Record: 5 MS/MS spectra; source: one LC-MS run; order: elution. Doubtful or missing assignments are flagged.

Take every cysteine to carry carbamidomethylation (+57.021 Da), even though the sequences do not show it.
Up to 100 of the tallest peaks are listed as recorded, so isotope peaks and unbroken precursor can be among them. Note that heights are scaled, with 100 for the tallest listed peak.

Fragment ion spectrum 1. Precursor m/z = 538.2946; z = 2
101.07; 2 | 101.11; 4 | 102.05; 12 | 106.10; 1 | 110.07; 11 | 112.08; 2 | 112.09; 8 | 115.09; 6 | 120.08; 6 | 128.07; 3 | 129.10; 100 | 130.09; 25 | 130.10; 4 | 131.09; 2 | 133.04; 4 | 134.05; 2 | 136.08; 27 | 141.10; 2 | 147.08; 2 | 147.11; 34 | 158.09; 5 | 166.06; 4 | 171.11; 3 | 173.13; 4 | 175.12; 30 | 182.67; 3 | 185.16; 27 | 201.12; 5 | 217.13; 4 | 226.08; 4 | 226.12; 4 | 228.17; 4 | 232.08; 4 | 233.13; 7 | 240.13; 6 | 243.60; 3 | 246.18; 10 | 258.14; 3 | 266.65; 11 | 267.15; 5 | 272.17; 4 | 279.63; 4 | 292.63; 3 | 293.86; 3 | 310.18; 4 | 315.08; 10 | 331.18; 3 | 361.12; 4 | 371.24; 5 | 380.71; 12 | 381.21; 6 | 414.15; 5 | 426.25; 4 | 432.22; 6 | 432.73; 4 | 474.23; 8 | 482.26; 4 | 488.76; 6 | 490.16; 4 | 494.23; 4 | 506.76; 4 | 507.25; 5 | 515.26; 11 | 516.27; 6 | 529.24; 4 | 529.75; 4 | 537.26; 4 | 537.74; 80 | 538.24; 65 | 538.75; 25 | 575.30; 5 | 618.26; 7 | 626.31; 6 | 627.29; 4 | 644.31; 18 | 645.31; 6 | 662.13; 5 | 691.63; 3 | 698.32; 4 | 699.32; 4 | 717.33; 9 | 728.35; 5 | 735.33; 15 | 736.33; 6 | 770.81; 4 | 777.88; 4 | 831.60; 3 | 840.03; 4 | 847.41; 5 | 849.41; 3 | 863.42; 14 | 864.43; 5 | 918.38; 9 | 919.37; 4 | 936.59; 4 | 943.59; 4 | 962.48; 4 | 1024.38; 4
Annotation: 147.11 y1 +K; 246.18 y2 +V; 575.30 y5 +AEE; 735.33 y6 +C; 863.42 y7 +K; 432.22 y7++; 962.48 y8 +V; 129.10 y1-H2O; 130.09 y1-NH3; 228.17 y2-H2O; 717.33 y6-H2O; 185.16 a2; 361.12 int. CAE; 490.16 int. CAEE; 101.11 immonium K; 102.05 immonium E; 133.04 immonium C(cam); 130.10 y1-H2O isotope; 131.09 y1-NH3 isotope; 432.73 y7++ isotope; 736.33 y6 isotope; 864.43 y7 isotope
Rank 1: LVKCAEEVK
Certainty: almost certain
PTMs: only the fixed ones
Formula: C46H82N12O15S
Intensity explained: 34%

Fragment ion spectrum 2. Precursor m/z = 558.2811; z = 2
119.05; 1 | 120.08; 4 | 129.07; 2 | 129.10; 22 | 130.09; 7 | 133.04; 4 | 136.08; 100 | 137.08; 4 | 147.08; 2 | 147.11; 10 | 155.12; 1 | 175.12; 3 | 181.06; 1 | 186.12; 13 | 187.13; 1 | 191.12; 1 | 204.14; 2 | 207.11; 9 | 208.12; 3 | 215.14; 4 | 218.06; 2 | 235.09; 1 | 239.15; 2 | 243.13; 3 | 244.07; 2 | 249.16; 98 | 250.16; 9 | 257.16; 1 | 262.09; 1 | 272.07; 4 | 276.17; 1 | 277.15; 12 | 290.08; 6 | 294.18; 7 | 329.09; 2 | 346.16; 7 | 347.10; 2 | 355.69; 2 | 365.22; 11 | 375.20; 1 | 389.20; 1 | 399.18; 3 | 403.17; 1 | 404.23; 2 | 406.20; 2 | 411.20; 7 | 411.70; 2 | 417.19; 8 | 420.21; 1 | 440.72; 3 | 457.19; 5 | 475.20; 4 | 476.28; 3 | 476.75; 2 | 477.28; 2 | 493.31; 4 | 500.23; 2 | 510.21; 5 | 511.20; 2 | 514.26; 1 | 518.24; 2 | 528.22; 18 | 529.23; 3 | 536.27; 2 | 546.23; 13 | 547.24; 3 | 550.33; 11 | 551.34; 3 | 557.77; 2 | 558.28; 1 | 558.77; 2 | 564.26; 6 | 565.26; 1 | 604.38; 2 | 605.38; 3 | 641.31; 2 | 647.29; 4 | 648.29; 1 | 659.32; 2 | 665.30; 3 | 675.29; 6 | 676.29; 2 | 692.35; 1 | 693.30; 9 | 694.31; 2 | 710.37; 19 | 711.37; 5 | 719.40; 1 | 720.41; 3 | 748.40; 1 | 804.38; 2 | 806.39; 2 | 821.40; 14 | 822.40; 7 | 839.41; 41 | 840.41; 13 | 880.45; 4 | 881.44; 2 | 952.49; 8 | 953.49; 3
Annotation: 147.11 y1 +K; 294.18 y2 +F; 365.22 y3 +A; 493.31 y4 +K; 550.33 y5 +G; 710.37 y6 +C; 355.69 y6++; 839.41 y7 +E; 420.21 y7++; 952.49 y8 +I; 476.75 y8++; 277.15 b2 +YI; 406.20 b3 +E; 129.10 y1-H2O; 130.09 y1-NH3; 276.17 y2-H2O; 476.28 y4-NH3; 821.40 y7-H2O; 411.20 y7-H2O++; 249.16 a2; 558.28 p++; 186.12 int. GK; 215.14 int. IE-CO; 218.06 int. CG; 243.13 int. IE; 257.16 int. GKA; 262.09 int. EC-CO; 272.07 int. EC-H2O; 290.08 int. EC; 329.09 int. ECG-H2O; 346.16 int. CGK; 347.10 int. ECG; 403.17 int. IEC; 404.23 int. GKAF; 417.19 int. CGKA; 475.20 int. ECGK; 120.08 immonium F; 133.04 immonium C(cam); 136.08 immonium Y; 137.08 immonium Y isotope; 187.13 int. GK isotope; 250.16 a2 isotope; 411.70 y7-H2O++ isotope; 551.34 y5 isotope; 558.77 p++ isotope; 711.37 y6 isotope; 822.40 y7-H2O isotope; 840.41 y7 isotope; 953.49 y8 isotope
Rank 1: YIECGKAFK
Certainty: almost certain
PTMs: only the fixed ones
Formula: C51H78N12O14S
Intensity explained: 76%

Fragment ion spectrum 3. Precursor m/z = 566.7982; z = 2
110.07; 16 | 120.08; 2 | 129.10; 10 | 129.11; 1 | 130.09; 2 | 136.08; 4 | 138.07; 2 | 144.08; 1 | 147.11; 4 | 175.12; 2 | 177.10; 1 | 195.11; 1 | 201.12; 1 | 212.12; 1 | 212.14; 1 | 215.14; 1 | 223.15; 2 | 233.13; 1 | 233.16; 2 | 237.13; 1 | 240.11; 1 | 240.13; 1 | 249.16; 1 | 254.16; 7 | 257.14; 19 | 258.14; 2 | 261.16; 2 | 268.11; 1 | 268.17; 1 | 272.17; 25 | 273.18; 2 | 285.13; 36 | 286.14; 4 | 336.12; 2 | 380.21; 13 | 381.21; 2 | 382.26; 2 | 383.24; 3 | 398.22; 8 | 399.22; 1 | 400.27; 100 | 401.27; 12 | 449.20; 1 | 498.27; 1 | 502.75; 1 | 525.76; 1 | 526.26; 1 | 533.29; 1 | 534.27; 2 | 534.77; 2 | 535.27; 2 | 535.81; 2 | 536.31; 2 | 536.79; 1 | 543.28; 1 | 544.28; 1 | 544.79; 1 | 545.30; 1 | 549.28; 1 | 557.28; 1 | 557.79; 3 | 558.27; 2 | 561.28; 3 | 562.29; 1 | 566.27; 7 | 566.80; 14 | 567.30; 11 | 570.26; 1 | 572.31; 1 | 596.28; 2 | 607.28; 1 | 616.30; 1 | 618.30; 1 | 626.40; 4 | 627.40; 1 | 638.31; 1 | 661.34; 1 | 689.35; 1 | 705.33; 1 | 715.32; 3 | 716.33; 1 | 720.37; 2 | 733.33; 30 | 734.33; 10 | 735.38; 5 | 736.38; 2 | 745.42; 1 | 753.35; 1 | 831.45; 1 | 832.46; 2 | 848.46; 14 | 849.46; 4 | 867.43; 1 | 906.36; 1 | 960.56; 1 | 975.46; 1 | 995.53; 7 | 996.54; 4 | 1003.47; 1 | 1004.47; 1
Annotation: 147.11 y1 +K; 400.27 y3 +PR; 572.31 y5 +GD; 735.38 y6 +Y; 848.46 y7 +L; 995.53 y8 +F; 498.27 y8++; 285.13 b2 +HF; 398.22 b3 +L; 561.28 b4 +Y; 618.30 b5 +G; 733.33 b6 +D; 129.10 y1-H2O; 130.09 y1-NH3; 382.26 y3-H2O; 383.24 y3-NH3; 380.21 b3-H2O; 715.32 b6-H2O; 257.14 a2; 533.29 a4; 705.33 a6; 557.79 p-H2O++; 566.80 p++; 233.16 int. FL-CO; 254.16 int. PR; 261.16 int. FL; 336.12 int. YGD; 449.20 int. LYGD; 110.07 immonium H; 120.08 immonium F; 129.11 immonium R; 136.08 immonium Y; 258.14 a2 isotope; 286.14 b2 isotope; 381.21 b3-H2O isotope; 399.22 b3 isotope; 401.27 y3 isotope; 562.29 b4 isotope; 567.30 p++ isotope; 716.33 b6-H2O isotope; 734.33 b6 isotope; 736.38 y6 isotope; 849.46 y7 isotope; 996.54 y8 isotope
Rank 1: HFLYGDPRK
Certainty: almost certain
PTMs: none
Formula: C53H77N15O13
Intensity explained: 80%

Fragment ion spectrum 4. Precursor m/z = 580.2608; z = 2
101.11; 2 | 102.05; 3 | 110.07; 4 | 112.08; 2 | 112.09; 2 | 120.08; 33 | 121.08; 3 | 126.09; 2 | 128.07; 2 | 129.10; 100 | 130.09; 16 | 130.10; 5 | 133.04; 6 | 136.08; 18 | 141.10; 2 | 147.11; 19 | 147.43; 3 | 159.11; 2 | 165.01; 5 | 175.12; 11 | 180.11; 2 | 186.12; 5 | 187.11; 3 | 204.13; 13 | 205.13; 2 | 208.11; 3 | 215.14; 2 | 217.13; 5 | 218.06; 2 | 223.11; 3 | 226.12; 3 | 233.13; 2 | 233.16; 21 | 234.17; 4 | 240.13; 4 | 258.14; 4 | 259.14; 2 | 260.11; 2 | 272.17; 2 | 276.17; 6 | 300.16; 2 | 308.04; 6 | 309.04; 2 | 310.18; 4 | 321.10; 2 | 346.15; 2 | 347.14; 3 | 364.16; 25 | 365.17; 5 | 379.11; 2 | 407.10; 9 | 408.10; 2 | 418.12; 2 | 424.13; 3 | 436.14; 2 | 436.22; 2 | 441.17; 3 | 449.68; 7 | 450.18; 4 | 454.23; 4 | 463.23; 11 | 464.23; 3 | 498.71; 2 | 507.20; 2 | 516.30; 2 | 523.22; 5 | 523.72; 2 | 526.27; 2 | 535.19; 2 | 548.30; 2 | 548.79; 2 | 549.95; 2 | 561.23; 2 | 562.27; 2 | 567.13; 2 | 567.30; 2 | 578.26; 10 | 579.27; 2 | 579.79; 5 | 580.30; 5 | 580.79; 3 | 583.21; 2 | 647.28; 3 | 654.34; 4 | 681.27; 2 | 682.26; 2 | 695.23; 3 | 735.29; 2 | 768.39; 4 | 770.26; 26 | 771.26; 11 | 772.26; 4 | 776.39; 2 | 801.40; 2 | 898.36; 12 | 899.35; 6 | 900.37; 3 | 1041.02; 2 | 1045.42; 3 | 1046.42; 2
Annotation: 147.11 y1 +K; 204.13 y2 +G; 364.16 y3 +C; 507.20 b8++; 129.10 y1-H2O; 130.09 y1-NH3; 186.12 y2-H2O; 187.11 y2-NH3; 346.15 y3-H2O; 347.14 y3-NH3; 1045.42 y8-NH3; 523.22 y8-NH3++; 233.13 a2; 101.11 immonium K; 102.05 immonium E; 133.04 immonium C(cam); 136.08 immonium Y; 130.10 y1-H2O isotope; 365.17 y3 isotope; 523.72 y8-NH3++ isotope; 1046.42 y8-NH3 isotope
Rank 1: PYEYKDCGK
Certainty: more likely than not

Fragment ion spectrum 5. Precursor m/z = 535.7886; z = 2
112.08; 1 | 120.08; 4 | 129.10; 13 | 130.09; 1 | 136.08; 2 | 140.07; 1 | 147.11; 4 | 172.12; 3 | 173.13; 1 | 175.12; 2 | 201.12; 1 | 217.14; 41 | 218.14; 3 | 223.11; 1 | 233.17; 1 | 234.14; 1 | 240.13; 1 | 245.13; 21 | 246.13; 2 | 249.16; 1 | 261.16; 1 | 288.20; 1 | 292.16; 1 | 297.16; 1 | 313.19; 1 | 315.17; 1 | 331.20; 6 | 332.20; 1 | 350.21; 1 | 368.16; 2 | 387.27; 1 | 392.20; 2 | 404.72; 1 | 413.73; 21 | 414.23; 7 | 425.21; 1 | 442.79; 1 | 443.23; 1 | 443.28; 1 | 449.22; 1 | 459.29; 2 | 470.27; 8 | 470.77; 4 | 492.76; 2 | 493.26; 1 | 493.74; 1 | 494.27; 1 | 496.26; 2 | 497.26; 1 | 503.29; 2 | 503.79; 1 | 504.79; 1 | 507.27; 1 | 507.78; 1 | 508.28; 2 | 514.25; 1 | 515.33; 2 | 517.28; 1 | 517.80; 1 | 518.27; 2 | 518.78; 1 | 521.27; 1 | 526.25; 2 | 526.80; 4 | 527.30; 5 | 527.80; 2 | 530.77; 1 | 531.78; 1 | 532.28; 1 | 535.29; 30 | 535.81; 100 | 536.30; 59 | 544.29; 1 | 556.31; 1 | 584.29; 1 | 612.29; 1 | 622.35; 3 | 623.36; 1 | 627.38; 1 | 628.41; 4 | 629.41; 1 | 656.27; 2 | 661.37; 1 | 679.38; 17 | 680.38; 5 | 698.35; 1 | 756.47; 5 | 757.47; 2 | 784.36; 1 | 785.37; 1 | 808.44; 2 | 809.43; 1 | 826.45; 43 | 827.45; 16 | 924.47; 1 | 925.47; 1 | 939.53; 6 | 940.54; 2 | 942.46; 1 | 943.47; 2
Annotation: 147.11 y1 +K; 234.14 y2 +S; 331.20 y3 +P; 459.29 y4 +K; 622.35 y5 +Y; 679.38 y6 +G; 826.45 y7 +F; 413.73 y7++; 939.53 y8 +L; 470.27 y8++; 245.13 b2 +ML; 392.20 b3 +F; 449.22 b4 +G; 924.47 b8; 129.10 y1-H2O; 130.09 y1-NH3; 313.19 y3-H2O; 661.37 y6-H2O; 808.44 y7-H2O; 404.72 y7-H2O++; 217.14 a2; 233.17 int. LF-CO; 261.16 int. LF; 292.16 int. YK; 368.16 int. FGY; 496.26 int. FGYK; 120.08 immonium F; 136.08 immonium Y; 218.14 a2 isotope; 246.13 b2 isotope; 332.20 y3 isotope; 414.23 y7++ isotope; 470.77 y8++ isotope; 497.26 int. FGYK isotope; 623.36 y5 isotope; 680.38 y6 isotope; 827.45 y7 isotope; 925.47 b8 isotope; 940.54 y8 isotope
Rank 1: MLFGYKPSK
Certainty: almost certain
PTMs: none
Formula: C51H79N11O12S
Intensity explained: 48%

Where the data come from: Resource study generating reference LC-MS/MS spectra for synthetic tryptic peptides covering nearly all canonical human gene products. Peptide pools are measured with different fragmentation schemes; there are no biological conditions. The sample: run type: standard. Fragmented using HCD. Source: synthetic peptides.